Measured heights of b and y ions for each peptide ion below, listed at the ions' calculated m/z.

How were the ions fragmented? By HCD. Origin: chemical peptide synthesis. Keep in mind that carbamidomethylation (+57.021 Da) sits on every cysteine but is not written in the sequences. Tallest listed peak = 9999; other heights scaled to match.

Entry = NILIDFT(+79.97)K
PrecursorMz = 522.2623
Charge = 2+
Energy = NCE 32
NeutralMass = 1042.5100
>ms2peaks
147.113 : 2300 (y1),
228.134 : 7402 (b2),
341.218 : 1800 (b3),
590.222 : 2400 (y4),
703.306 : 4599 (y5),
816.390 : 9999 (y6)

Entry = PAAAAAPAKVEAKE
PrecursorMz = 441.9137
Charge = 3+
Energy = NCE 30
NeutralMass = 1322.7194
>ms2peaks
148.060 : 5898 (y1),
169.097 : 9999 (b2),
240.134 : 6000 (b3),
276.155 : 2300 (y2),
311.171 : 5400 (b4),
347.193 : 2900 (y3),
352.203 : 1100 (y6++),
375.219 : 200 (b9++),
382.208 : 6601 (b5),
387.721 : 300 (y7++),
424.753 : 300 (b10++),
436.248 : 9701 (y8++),
453.246 : 6201 (b6),
471.766 : 2800 (y9++),
476.235 : 2099 (y4),
489.274 : 600 (b11++),
507.285 : 1899 (y10++),
524.793 : 200 (b12++),
542.803 : 3501 (y11++),
550.298 : 1100 (b7),
575.304 : 3501 (y5),
578.322 : 5297 (y12++),
588.840 : 200 (b13++),
613.841 : 3100 (y13++),
621.336 : 900 (b8),
703.398 : 2099 (y6),
749.430 : 200 (b9),
774.436 : 1600 (y7),
871.488 : 8500 (y8),
942.525 : 1500 (y9),
977.541 : 200 (b11),
1013.563 : 1000 (y10),
1084.600 : 500 (y11)

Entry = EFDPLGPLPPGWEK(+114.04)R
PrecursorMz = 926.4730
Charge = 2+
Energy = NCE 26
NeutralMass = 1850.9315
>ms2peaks
175.119 : 300 (y1),
392.145 : 500 (b3),
417.257 : 400 (y2),
489.198 : 400 (b4),
492.257 : 1200 (y7++),
546.299 : 300 (y3),
597.325 : 400 (y9++),
602.282 : 800 (b5),
625.836 : 1100 (y10++),
659.304 : 2500 (b6),
730.904 : 9501 (y12++),
732.379 : 200 (y4),
756.356 : 300 (b7),
788.418 : 1500 (y13++),
789.400 : 300 (y5),
861.952 : 100 (y14++),
869.440 : 3100 (b8),
886.453 : 1200 (y6),
966.493 : 500 (b9),
983.506 : 9999 (y7),
1096.590 : 300 (y8),
1193.643 : 4299 (y9),
1250.664 : 3999 (y10),
1306.647 : 100 (b12),
1363.748 : 400 (y11),
1460.801 : 400 (y12)

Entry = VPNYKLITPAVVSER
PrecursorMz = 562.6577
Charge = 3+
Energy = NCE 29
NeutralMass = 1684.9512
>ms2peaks
175.119 : 800 (y1),
197.128 : 700 (b2),
245.635 : 300 (y4++),
295.169 : 200 (y5++),
304.162 : 200 (y2),
311.171 : 300 (b3),
358.211 : 100 (b6++),
379.214 : 9999 (y7++),
391.194 : 2800 (y3),
414.753 : 200 (b7++),
429.738 : 1300 (y8++),
465.276 : 500 (b8++),
474.235 : 400 (b4),
490.262 : 5800 (y4),
513.803 : 300 (b9++),
549.321 : 1000 (b10++),
589.330 : 5200 (y5),
598.856 : 400 (b11++),
602.330 : 500 (b5),
606.869 : 300 (y11++),
660.367 : 3701 (y6),
688.401 : 400 (y12++),
715.414 : 1100 (b6),
745.422 : 900 (y13++),
757.420 : 9398 (y7),
793.949 : 1700 (y14++),
828.498 : 800 (b7),
858.468 : 1600 (y8),
929.545 : 1600 (b8),
971.552 : 800 (y9),
1084.636 : 600 (y10),
1097.635 : 400 (b10),
1196.704 : 200 (b11)

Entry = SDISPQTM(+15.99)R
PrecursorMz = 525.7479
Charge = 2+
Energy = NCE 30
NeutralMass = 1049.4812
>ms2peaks
175.119 : 800 (y1),
203.066 : 2099 (b2),
316.150 : 2700 (b3),
324.660 : 6098 (y5++),
368.176 : 1800 (y6++),
403.182 : 2199 (b4),
423.202 : 600 (y3),
424.718 : 200 (y7++),
551.261 : 800 (y4),
648.313 : 9999 (y5),
735.345 : 7597 (y6),
848.429 : 1300 (y7)

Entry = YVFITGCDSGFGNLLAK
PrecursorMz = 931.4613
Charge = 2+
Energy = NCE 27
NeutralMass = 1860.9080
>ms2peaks
147.113 : 800 (y1),
218.150 : 1000 (y2),
263.139 : 5400 (b2),
331.234 : 900 (y3),
410.207 : 6401 (b3),
444.318 : 500 (y4),
523.292 : 900 (b4),
558.361 : 300 (y5),
591.285 : 300 (y11++),
615.382 : 1400 (y6),
624.339 : 500 (b5),
670.319 : 1500 (y13++),
681.361 : 200 (b6),
726.861 : 700 (y14++),
762.451 : 600 (y7),
800.395 : 2199 (y15++),
819.472 : 1000 (y8),
841.391 : 200 (b7),
906.504 : 1800 (y9),
1021.531 : 1899 (y10),
1181.562 : 1700 (y11),
1238.583 : 6801 (y12),
1339.631 : 9999 (y13),
1452.715 : 2099 (y14),
1531.689 : 200 (b14),
1599.784 : 1500 (y15),
1644.773 : 300 (b15)